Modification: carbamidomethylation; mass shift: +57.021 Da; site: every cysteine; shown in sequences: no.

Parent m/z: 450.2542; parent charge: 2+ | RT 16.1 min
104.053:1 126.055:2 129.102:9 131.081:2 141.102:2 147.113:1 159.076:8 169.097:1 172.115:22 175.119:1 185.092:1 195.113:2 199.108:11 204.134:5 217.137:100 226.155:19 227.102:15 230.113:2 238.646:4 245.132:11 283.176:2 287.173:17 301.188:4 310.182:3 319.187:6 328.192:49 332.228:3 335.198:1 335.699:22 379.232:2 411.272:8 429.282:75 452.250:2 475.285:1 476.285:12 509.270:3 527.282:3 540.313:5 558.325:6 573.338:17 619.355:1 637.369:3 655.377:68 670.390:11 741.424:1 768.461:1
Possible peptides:
#1 MIPEPKGK (confidence 99%)
Modifications: none; Molecular formula: C40H70N10O11S; Calculated mass: 898.4946 Da; Precursor mass error: -0.9 ppm; Explained intensity: 74%; Measured neutral mass: 898.494 Da
What each peak is: 147.113 [y(1) +K] | 204.134 [y(2) +G] | 332.228 [y(3) +K] | 429.282 [y(4) +P] | 558.325 [y(5) +E] | 655.377 [y(6) +P] | 328.192 [y(6)++] | 768.461 [y(7) +I] | 245.132 [b(2) +MI] | 129.102 [y(1)-H2O] | 411.272 [y(4)-H2O] | 540.313 [y(5)-H2O] | 637.369 [y(6)-H2O] | 319.187 [y(6)-H2O++] | 217.137 [a(2)] | 199.108 [PE-CO internal] | 226.155 [PK internal] | 227.102 [PE internal] | 283.176 [PKG internal] | 452.250 [PEPK internal] | 509.270 [PEPKG internal] | 104.053 [imm. M]

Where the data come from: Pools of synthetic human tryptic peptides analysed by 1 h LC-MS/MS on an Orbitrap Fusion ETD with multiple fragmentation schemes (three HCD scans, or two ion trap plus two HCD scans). Conditions of this sample: run type: standard. Fragmentation technique: HCD. Sample: chemically synthesised peptides.